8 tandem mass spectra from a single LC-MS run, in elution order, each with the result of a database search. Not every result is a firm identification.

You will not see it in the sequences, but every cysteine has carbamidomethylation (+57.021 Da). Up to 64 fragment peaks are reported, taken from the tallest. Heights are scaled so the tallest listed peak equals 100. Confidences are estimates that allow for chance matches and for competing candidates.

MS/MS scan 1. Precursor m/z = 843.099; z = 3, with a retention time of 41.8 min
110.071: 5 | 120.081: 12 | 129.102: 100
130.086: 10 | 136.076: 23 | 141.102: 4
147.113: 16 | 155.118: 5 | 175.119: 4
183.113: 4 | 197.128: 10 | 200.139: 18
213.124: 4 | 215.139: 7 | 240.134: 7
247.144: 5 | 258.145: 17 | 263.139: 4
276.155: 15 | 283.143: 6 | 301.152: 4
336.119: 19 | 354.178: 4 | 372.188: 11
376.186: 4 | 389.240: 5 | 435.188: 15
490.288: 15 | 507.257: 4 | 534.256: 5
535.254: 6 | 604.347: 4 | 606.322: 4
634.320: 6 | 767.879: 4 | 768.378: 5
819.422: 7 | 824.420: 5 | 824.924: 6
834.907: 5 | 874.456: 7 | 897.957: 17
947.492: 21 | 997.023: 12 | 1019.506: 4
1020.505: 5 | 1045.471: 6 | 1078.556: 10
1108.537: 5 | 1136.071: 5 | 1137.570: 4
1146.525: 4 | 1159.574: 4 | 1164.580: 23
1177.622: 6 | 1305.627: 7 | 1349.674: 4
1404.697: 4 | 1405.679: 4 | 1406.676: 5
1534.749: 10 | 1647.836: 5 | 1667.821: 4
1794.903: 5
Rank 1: AKGDYVVFLNAGDRFPTADTLEK
Estimated probability: 99%
PTMs: none
Matched intensity: 84%
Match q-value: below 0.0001
Peak assignments: 120.081 b3-H2O^2, 129.102 y1-H2O, 130.086 y1-NH3, 136.076 Y immonium, 147.113 y1, 183.113 b2-NH3, 197.128 int(TL-H2O), 200.139 b2, 215.139 int(TL), 240.134 b3-NH3, 247.144 int(VF), 258.145 y2-H2O, 263.139 int(YV), 276.155 y2, 301.152 int(KGD), 336.119 int(GDY), 354.178 b4-H2O, 372.188 b4, 389.240 y3, 435.188 int(GDYV), 490.288 y4, 507.257 a5, 535.254 b5, 606.322 a6, 634.320 b6, 767.879 y14^2, 768.378 y14^2 M+1, 819.422 y22^3, 824.420 y15^2, 824.924 y15^2 M+1, 874.456 y8, 897.957 y16^2, 947.492 y17^2, 997.023 y18^2, 1019.506 b19^2, 1078.556 y19^2, 1136.071 y20^2, 1164.580 y21^2, 1177.622 y10, 1349.674 y12, 1534.749 y14, 1647.836 y15, 1794.903 y16

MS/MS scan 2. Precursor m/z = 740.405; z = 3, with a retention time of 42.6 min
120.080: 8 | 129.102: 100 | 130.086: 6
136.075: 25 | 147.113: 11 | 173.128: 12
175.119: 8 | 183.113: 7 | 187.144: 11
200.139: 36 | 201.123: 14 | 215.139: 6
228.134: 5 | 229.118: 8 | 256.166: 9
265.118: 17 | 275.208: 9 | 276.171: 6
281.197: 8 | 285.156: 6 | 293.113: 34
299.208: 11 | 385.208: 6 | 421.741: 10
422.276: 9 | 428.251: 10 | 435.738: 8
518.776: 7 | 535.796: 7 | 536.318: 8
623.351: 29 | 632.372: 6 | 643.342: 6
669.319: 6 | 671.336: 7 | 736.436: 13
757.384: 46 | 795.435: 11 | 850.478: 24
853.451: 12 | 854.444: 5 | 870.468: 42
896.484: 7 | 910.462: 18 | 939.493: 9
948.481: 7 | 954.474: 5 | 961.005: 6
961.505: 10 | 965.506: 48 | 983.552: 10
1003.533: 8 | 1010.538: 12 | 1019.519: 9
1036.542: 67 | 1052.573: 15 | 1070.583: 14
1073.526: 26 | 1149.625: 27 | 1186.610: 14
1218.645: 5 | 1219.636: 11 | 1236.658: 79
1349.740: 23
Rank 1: AKVESAGNLLSIADNLSNFKK
Estimated probability: 50%
Lower-ranked matches: AKVESAGNLLSLADNLSNFKK (confidence 50%)
Peak assignments for the first candidate: 120.080 F immonium, 129.102 y1-H2O, 130.086 y1-NH3, 147.113 y1, 173.128 int(LS-CO), 183.113 b2-NH3, 200.139 b2, 201.123 int(LS), 228.134 int(NL), 229.118 int(VE), 275.208 y2, 276.171 int(FK), 281.197 b3-H2O, 285.156 int(GNL), 299.208 b3, 422.276 y3, 428.251 b4, 435.738 b9^2, 518.776 y9^2, 535.796 b11^2, 536.318 y4, 623.351 y5, 643.342 b7, 736.436 y6, 757.384 b8, 850.478 y7, 870.468 b9, 896.484 y17^2, 948.481 y8-NH3, 961.005 y18^2, 961.505 y18^2 M+1, 965.506 y8, 983.552 b10, 1010.538 y19^2, 1019.519 y9-NH3, 1036.542 y9, 1052.573 b11-H2O, 1070.583 b11, 1149.625 y10, 1218.645 y11-H2O, 1219.636 y11-NH3, 1236.658 y11, 1349.740 y12
Probable second peptide in the scan: YEIYDYTTAALR [z=2] - 175.119 y1, 293.113 b2, 632.372 y6, 795.435 y7, 910.462 y8, 1073.526 y9, 1186.610 y10

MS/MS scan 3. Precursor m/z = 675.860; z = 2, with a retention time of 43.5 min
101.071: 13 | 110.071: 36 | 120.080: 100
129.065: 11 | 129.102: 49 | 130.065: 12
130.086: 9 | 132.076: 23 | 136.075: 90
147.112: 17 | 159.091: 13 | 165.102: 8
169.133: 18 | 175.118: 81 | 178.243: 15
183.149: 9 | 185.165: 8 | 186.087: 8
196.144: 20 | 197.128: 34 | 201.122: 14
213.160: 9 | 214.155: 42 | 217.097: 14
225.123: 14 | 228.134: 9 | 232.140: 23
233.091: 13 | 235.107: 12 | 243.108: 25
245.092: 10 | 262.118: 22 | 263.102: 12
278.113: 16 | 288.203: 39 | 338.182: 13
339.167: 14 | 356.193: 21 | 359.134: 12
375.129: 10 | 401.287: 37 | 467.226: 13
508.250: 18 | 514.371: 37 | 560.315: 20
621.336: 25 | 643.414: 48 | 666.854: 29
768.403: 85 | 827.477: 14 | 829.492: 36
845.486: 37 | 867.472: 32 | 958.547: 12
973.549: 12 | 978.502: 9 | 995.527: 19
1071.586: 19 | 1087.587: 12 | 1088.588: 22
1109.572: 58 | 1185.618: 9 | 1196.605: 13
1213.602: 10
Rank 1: QINQVFLFEGR
Estimated probability: 99%
PTMs: none
Matched intensity: 39%
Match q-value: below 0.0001
Peak assignments: 101.071 a1, 120.080 F immonium, 175.118 y1, 214.155 a2, 225.123 b2-NH3, 232.140 y2, 338.182 b3-H2O, 339.167 b3-NH3, 356.193 b3, 467.226 b4-NH3, 508.250 y4, 621.336 y5, 666.854 prec-H2O^2, 768.403 y6, 867.472 y7, 978.502 y8-NH3, 995.527 y8, 1109.572 y9

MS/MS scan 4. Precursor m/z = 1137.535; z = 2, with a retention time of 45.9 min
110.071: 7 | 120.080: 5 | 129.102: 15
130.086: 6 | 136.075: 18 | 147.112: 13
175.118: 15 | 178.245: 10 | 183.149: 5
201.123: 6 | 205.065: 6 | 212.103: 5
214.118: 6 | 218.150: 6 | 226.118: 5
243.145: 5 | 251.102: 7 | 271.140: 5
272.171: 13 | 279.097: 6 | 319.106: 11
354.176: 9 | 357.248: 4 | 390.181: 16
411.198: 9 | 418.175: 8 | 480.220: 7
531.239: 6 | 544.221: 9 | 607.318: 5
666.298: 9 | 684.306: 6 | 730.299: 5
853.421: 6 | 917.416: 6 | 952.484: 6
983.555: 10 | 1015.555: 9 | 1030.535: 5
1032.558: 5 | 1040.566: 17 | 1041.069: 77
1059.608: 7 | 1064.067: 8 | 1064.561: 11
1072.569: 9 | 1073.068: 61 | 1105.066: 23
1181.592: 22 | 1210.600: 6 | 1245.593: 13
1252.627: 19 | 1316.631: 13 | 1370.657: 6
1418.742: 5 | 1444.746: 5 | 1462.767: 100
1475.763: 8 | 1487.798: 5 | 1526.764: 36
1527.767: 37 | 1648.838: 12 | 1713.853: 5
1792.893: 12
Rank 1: M(ox)GGGVGSWPIAGTAVYM(ox)TAYPR
Estimated probability: 90%
PTMs: oxidation on M1 and oxidation on M17
Matched intensity: 50%
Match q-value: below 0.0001
Peak assignments: 136.075 Y immonium, 175.118 y1, 205.065 b2, 272.171 y2, 319.106 b4, 354.176 b5-CH4SO, 390.181 a5, 411.198 b6-CH4SO, 418.175 b5, 544.221 b7-H2O, 607.318 y5, 684.306 b8-CH4SO, 730.299 b8-H2O, 853.421 y7-CH4SO, 917.416 y7, 952.484 y8-CH4SO, 1181.592 y11-CH4SO, 1245.593 y11, 1252.627 y12-CH4SO, 1316.631 y12, 1462.767 y14-CH4SO, 1526.764 y14, 1527.767 y14 M+1, 1648.838 y15-CH4SO, 1792.893 y17-CH4SO

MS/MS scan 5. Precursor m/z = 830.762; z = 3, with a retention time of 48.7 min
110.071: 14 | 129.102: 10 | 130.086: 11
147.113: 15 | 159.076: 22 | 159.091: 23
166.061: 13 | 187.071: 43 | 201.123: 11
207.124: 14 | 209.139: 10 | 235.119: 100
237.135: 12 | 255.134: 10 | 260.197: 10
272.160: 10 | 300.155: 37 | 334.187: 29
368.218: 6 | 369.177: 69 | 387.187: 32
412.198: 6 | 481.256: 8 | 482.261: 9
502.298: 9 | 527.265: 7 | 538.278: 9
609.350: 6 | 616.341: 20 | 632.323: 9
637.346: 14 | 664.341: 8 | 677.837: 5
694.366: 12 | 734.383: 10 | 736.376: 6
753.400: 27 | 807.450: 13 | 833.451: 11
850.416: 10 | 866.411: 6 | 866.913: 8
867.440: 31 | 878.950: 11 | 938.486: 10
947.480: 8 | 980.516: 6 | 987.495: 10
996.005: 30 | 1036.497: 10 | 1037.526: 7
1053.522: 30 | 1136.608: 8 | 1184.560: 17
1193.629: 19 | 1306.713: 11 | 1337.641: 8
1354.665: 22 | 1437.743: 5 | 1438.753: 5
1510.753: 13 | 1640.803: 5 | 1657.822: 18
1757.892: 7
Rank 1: DALSLPHVFGVGLMWNHNNQLK
Estimated probability: 99%
PTMs: none
Matched intensity: 88%
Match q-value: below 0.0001
Peak assignments: 110.071 H immonium, 129.102 y1-H2O, 130.086 y1-NH3, 147.113 y1, 159.076 a2, 159.091 W immonium, 187.071 b2, 201.123 int(LS), 207.124 int(PH-CO), 209.139 int(HV-CO), 235.119 int(PH), 237.135 int(HV), 260.197 y2, 272.160 a3, 300.155 b3, 334.187 int(PHV), 369.177 b4-H2O, 387.187 b4, 481.256 int(PHVF), 482.261 b5-H2O, 502.298 y4, 527.265 y8^2, 538.278 int(PHVFG), 616.341 y5, 637.346 int(PHVFGV), 677.837 y11^2, 734.383 b7, 736.376 y6-NH3, 753.400 y6, 833.451 b8, 850.416 y7-NH3, 867.440 y7, 878.950 y15^2, 947.480 y16^2, 980.516 b9, 987.495 y17-NH3^2, 996.005 y17^2, 1036.497 y8-NH3, 1053.522 y8, 1136.608 b11, 1184.560 y9, 1193.629 b12, 1306.713 b13, 1337.641 y11-NH3, 1354.665 y11, 1437.743 b14, 1438.753 b14 M+1, 1510.753 y13, 1640.803 y14-NH3, 1657.822 y14

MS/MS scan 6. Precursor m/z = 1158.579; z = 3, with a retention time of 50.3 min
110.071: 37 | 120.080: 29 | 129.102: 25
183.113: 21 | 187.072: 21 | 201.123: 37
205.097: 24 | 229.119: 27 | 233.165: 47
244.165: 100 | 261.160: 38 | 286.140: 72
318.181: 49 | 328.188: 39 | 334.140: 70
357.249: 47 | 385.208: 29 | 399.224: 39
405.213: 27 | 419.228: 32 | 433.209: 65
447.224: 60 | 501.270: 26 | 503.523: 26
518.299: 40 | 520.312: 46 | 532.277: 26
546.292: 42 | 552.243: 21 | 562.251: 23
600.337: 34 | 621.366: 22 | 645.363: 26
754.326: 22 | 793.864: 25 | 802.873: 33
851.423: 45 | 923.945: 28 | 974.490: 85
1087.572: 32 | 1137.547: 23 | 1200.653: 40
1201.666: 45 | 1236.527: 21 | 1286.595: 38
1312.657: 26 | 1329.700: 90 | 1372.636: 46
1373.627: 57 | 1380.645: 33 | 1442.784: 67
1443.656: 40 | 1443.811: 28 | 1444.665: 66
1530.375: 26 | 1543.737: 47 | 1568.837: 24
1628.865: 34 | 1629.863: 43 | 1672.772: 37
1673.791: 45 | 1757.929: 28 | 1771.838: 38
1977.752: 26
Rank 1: VTVGEVEHPMTEAHSIQWIELITENNEVLR
Estimated probability: 90%
PTMs: none
Matched intensity: 32%
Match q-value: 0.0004
Peak assignments: 110.071 H immonium, 183.113 b2-H2O, 201.123 b2, 286.140 int(VGE), 385.208 int(VGEV), 793.864 b15-H2O^2, 802.873 b15^2, 851.423 b8, 974.490 y8, 1087.572 y9, 1137.547 b20^2, 1200.653 y10, 1201.666 y10 M+1, 1329.700 y11, 1380.645 b13, 1442.784 y12, 1628.865 y13, 1629.863 y13 M+1
Probable second peptide in the scan: LFGEVVEVASSADDNYTYLPK [z=2] - 244.165 y2, 261.160 b2, 318.181 b3, 357.249 y3, 447.224 b4, 520.312 y4, 546.292 b5, 645.363 b6, 1286.595 y11, 1373.627 y12, 1444.665 y13, 1672.772 y15, 1771.838 y16

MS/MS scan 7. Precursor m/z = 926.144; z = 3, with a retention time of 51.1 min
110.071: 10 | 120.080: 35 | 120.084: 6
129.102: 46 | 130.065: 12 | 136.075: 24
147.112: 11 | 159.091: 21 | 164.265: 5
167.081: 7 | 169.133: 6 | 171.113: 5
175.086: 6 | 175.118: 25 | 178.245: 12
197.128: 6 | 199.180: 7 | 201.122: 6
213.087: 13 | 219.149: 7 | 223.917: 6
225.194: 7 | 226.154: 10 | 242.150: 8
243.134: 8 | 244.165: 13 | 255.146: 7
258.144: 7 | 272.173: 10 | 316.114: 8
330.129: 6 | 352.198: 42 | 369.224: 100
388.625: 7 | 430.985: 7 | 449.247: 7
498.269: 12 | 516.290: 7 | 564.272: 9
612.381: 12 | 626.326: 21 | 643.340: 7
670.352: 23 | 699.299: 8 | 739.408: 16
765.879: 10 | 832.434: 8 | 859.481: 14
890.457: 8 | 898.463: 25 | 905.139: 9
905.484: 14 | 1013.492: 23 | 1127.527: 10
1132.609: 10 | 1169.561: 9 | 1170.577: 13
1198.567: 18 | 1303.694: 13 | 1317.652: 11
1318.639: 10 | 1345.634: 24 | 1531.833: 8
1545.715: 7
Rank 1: AIRDVDIDDNAFKGIEAIIQSM(ox)TPK
Estimated probability: 90%
PTMs: oxidation on M22
Matched intensity: 33%
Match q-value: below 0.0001
Peak assignments: 120.080 F immonium, 129.102 y1-H2O, 147.112 y1, 226.154 y2-H2O, 244.165 y2, 330.129 int(DVD), 564.272 b10^2, 643.340 y12-H2O^2, 670.352 b6, 765.879 b14^2, 898.463 b8, 1013.492 b9, 1127.527 b10, 1170.577 a11, 1198.567 b11, 1303.694 y12, 1345.634 b12

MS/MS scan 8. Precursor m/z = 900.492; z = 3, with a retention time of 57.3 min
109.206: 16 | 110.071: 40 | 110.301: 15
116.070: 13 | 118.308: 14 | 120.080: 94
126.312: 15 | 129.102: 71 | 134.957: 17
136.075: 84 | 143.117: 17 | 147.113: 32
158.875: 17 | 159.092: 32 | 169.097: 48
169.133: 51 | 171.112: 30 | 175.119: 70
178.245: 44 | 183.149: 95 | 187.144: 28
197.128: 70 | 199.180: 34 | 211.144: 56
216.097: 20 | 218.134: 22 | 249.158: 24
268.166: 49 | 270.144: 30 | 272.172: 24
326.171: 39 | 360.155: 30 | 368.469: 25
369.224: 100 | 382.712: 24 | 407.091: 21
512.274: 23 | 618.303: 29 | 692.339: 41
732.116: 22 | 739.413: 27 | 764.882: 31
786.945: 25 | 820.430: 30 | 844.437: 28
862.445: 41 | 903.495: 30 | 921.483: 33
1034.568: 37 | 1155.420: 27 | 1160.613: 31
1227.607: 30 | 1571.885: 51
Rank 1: VAPLPVESTFSPVEVLITKPDFWK
Estimated probability: 90%
PTMs: none
Matched intensity: 32%
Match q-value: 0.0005
Peak assignments: 120.080 F immonium, 129.102 y1-H2O, 143.117 a2, 147.113 y1, 159.092 W immonium, 171.112 b2, 268.166 b3, 326.171 int(PVE), 360.155 int(PDF), 692.339 y5, 820.430 y6, 903.495 y15^2, 921.483 y7, 1034.568 y8, 1571.885 y13

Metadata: Sample from Prevotella intermedia ATCC 25611 = DSM 20706. Protease for the digest: trypsin. Spectra from Orbitrap Fusion Lumos.